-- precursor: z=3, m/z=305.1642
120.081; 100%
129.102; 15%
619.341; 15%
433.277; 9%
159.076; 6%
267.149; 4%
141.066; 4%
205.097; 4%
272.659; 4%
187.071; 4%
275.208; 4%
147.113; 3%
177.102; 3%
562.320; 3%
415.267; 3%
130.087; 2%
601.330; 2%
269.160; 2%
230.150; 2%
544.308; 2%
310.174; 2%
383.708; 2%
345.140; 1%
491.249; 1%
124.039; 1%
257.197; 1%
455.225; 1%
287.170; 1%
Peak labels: y1 +K at 147.113; y2 +K at 275.208; y4 +GT at 433.277; y5 +E at 562.320; y6 +G at 619.341; y6²⁺ at 310.174; y7²⁺ +F at 383.708; y1-H2O at 129.102; y1-NH3 at 130.087; y2-H2O at 257.197; y4-H2O at 415.267; y5-H2O at 544.308; y5-H2O²⁺ at 272.659; y6-H2O at 601.330; a2 at 267.149; GT-H2O internal at 141.066; GT internal at 159.076; FG-CO internal at 177.102; GE internal at 187.071; FG internal at 205.097; TK internal at 230.150; GTK-H2O internal at 269.160; GTK internal at 287.170; GEGT internal at 345.140; immonium F at 120.081
Plausible peptides:
1. FFGEGTKK | 0.99
Modified residues: none | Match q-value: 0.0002 | Protein's organism: Homo sapiens | Observed mass: 912.471 Da | Residues whose order the peaks leave open: G5-T6

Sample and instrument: The analysed material came from Homo sapiens. Conditions of this sample: material: serum; clinical group: HLA-conferred type 1 diabetes risk; time: time of delivery. Cleavage enzyme: trypsin. Instrument: Q Exactive HF (fragmentation by HCD).